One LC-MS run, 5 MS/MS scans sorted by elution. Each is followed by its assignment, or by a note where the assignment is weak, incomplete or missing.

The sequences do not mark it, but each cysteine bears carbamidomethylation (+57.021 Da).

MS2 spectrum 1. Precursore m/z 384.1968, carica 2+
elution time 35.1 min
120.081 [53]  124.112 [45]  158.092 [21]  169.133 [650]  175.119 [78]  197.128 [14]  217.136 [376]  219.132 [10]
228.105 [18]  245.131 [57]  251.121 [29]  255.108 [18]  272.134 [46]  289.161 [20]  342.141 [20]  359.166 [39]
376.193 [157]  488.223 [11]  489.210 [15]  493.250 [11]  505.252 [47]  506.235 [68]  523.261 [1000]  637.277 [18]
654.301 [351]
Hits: {"LMFSNR": 0.99}
Calculated monoisotopic mass: 766.3796 Da
Explained intensity: 73%
Order taken from the database: none
Ion assignments:
y4 523.261
a2 217.136
y5 654.301
y3 376.193
y1 175.119
y4-17 506.235
b2 245.131
immonium F 120.081
y4-18 505.252
y2-17 272.134
y3-17 359.166
y1-17 158.092
y2 289.161
y5-17 637.277

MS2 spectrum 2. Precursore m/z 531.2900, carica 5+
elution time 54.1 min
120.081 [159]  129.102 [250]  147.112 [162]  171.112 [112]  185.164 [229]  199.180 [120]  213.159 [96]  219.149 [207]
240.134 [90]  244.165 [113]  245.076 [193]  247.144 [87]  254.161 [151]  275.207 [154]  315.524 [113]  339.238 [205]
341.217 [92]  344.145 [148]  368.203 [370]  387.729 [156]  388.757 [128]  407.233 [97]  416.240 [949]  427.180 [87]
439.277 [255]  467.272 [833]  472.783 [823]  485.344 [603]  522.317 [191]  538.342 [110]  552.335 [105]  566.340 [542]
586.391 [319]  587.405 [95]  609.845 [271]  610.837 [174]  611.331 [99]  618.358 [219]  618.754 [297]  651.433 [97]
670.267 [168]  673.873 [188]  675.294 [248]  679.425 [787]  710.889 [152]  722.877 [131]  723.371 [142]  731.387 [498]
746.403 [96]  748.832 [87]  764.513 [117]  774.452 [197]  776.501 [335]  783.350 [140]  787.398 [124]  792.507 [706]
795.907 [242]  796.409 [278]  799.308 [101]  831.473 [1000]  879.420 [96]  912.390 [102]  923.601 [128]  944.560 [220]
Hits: {"RPNVVLLLTDDQ[+0.9840]DEVLGGMTPLKK": 0.85, "RPNVVLLLTDDQDEVLGGMTPLKK via the M+1 peak": 0.15}
Either deamidation, or the instrument picked a heavier isotope.
Calculated monoisotopic mass: 2651.4204 Da
Explained intensity: 67%
Order taken from the database: R1-P2, L8-E14, G18-M19, P21-L22
Ion assignments for the leading candidate:
y8 831.473
y8^2 416.240
b4 467.272
y9^2 472.783
b6 679.425
b7 792.507
y4 485.344
b5 566.340
b3 368.203
y5 586.391
b11-18^2 609.845
a4 439.277
y1-18 129.102
internal VL-28 185.164
y9 944.560
internal PLK 339.238
y7 774.452
internal DQ[+0.9840] 245.076
y10^2 522.317
y1 147.112
y7^2 387.729
y2 275.207
b2 254.161
internal DEV 344.145
a7 764.513
y9^3 315.524
internal LG 171.112
a5 538.342
b10-18^2 552.335
a6 651.433
y8-18^2 407.233
internal VL 213.159

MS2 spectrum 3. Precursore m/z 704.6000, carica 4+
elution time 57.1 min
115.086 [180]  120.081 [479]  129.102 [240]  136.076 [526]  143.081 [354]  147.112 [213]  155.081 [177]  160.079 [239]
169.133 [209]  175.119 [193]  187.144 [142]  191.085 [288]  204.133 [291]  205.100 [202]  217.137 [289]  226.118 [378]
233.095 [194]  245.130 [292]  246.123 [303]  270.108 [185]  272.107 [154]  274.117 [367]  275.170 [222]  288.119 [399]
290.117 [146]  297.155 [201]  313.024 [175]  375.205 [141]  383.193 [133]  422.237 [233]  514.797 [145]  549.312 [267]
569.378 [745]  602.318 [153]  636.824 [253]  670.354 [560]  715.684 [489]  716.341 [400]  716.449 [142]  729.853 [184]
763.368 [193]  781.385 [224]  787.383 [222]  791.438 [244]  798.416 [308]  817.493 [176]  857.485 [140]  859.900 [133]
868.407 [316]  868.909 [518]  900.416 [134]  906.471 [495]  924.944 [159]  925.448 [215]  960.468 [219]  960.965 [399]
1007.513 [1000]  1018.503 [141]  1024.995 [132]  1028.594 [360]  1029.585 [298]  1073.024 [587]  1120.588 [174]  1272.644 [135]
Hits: {"MTGLGPLPQALYN[+0.9840]GEPFKHEEMNIK": 0.60, "MTGLGPLPQALYNGEPFKHEEMNIK via the M+1 peak": 0.25, "MTGLGPLPQ[+0.9840]ALYNGEPFKHEEMNIK": 0.10}
Ion assignments for the leading candidate:
b7 670.354
immonium Y 136.076
y14^2 868.909
immonium F 120.081
y16^2 960.965
y10^2 636.824
y1-18 129.102
y13^2 787.383
y15^2 925.448
y1 147.112
a2 205.100
internal PQA 297.155
b2 233.095
y6 763.368
y12^2 729.853
b3-18 272.107
b3 290.117
b19-17^2 1018.503
y10 1272.644
y7 900.416
y14-18^2 859.900
y17^2 1024.995

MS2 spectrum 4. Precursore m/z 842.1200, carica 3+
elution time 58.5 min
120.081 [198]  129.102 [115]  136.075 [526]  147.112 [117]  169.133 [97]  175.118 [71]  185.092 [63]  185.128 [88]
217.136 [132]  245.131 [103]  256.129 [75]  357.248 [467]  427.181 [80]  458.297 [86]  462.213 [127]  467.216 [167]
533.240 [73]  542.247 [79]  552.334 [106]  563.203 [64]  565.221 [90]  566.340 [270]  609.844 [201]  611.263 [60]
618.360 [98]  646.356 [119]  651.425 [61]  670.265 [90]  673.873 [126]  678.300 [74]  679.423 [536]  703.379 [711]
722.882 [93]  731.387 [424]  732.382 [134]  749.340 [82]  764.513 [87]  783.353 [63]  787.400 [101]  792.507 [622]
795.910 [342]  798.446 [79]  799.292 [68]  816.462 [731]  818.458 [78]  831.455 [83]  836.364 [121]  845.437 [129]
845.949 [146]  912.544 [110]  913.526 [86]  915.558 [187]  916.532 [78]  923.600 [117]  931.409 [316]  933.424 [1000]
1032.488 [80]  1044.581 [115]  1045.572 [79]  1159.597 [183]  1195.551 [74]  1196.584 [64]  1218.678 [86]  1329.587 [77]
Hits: {"RPNVVLLLTDDQDEVLGGMTPLK via the M+1 peak": 0.90}
Calculated monoisotopic mass: 2522.3414 Da
Explained intensity: 51%
Order taken from the database: R1-V5, L8-Q12, E14-V15, G18-M19, P21-L22
Ion assignments:
y8 816.462
y7 703.379
b7 792.507
b6 679.423
y3 357.248
b13-18^2 731.387
b14-18^2 795.910
b5 566.340
b11-18^2 609.844
y11 1159.597
b15-18^2 845.437
b12-18^2 673.873
y6 646.356
y1 147.112
y1-18 129.102
y10 1044.581
b10-18^2 552.334
a7 764.513
b11-18 1218.678
y4 458.297
y8-18 798.446
a6 651.425

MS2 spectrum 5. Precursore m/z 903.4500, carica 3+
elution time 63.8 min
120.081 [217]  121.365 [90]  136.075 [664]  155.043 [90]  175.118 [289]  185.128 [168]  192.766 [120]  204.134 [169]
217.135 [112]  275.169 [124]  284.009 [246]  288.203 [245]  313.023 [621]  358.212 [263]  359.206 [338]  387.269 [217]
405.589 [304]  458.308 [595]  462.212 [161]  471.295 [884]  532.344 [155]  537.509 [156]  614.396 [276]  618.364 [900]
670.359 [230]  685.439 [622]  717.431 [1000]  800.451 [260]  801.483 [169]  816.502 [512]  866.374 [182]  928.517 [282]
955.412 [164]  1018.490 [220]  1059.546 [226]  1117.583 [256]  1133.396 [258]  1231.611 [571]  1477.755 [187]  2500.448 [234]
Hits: {"[+42.0106]-IGFIFVVNDSEDVDGMQDAGVAVLR": 0.90}
Calculated monoisotopic mass: 2707.3163 Da
Explained intensity: 31%
Order taken from the database: I1-V13, D14-G15, G20-V21
Ion assignments:
y7 685.439
y4 458.308
y12 1231.611
y1 175.118
y9 928.517
y6 614.396
y8 800.451
y2 288.203
y10 1059.546
y3 387.269
immonium F 120.081
a2 185.128

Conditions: The material is from Homo sapiens. Cleaved with trypsin. Fragmented using HCD.